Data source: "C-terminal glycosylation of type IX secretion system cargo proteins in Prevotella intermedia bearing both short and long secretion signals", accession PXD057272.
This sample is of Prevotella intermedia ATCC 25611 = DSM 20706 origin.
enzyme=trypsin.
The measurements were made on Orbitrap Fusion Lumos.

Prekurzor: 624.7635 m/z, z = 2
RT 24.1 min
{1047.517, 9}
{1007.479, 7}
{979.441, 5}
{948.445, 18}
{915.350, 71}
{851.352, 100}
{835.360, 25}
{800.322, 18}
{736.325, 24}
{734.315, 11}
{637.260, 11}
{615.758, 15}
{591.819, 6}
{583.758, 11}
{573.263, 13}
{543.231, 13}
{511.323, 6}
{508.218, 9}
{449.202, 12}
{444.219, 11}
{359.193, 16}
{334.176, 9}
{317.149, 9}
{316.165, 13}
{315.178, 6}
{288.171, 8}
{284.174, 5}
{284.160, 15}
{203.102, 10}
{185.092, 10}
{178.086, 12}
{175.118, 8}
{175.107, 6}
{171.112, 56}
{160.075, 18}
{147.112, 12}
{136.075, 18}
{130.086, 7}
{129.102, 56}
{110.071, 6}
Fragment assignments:
immonium Y 136.08
y1 175.12
a1 178.09
y3-CH4SO 315.18
b2-H2O 316.17
b2-NH3 317.15
b2 334.18
y4-CH4SO 444.22
b3 449.20
y4 508.22
y5-CH4SO 573.26
precursor-H2O^2 615.76
y5 637.26
y6-CH4SO 736.33
y6 800.32
y7-CH4SO 851.35
y7 915.35
y8-CH4SO 979.44
Ranked matches: {"[+42.0106]-YKDYEEGM[+15.9949]R": "likely", "YK[+42.0106]DYEEGM[+15.9949]R": "unlikely"}